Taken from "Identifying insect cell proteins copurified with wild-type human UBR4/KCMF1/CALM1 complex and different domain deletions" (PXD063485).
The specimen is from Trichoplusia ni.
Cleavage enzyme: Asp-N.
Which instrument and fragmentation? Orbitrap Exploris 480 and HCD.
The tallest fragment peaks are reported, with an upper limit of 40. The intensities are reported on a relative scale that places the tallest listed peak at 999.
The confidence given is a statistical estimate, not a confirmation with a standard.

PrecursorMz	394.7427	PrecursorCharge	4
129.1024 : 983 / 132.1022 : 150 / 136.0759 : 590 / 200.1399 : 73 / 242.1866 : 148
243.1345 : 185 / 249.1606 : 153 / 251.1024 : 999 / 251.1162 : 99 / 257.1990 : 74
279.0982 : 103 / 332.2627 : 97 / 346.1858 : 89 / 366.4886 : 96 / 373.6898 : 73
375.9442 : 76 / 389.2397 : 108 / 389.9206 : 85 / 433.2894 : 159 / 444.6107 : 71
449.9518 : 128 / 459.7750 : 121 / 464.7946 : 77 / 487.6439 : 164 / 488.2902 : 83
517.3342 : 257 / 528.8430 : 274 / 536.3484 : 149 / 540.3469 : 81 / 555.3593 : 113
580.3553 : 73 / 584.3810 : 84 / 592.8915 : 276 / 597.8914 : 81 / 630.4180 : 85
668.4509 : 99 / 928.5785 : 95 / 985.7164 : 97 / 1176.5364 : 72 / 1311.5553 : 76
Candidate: DYIKKANILKKEL (firm, 99%)
Bond coverage: 9 of 12
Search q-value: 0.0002
Residues whose order the peaks leave open: A6-I8, K11-E12
Peak labels: 132.1022 = y1, 136.0759 = imm. Y, 200.1399 = internal KA, 242.1866 = internal IK, 243.1345 = y2-H2O, 251.1024 = a2, 257.1990 = internal KK, 279.0982 = b2, 389.2397 = y3, 433.2894 = y11+++, 464.7946 = y8++, 487.6439 = y12+++, 517.3342 = y4, 528.8430 = y9++, 584.3810 = y10-NH3++, 592.8915 = y10++, 630.4180 = y5, 928.5785 = y8